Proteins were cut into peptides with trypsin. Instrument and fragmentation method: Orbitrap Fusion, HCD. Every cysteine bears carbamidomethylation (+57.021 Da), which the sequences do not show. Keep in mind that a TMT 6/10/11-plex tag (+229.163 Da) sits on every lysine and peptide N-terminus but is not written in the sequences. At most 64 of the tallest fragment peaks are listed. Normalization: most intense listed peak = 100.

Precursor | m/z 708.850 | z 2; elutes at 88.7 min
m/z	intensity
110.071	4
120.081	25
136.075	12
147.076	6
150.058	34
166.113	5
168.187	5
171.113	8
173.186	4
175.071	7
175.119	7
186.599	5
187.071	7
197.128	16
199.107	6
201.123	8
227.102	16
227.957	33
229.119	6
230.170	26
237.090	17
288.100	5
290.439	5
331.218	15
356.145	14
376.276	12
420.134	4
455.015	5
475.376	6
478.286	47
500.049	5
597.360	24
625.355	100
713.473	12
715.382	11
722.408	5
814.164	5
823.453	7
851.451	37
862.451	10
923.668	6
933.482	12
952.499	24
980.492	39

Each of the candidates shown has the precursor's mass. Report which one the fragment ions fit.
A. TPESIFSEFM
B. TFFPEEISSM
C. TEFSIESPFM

TFFPEEISSM, candidate B.

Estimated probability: 0.99
What each peak is: 120.08 (imm F), 147.08 (internal SS-CO), 150.06 (y1), 175.07 (internal SS), 199.11 (internal PE-CO), 201.12 (internal IS), 227.10 (internal PE), 230.17 (cleaved tag), 237.09 (y2), 331.22 (b1), 356.15 (internal PEE), 478.29 (b2), 597.36 (a3), 625.36 (b3), 722.41 (b4), 823.45 (a5), 851.45 (b5), 952.50 (a6), 980.49 (b6)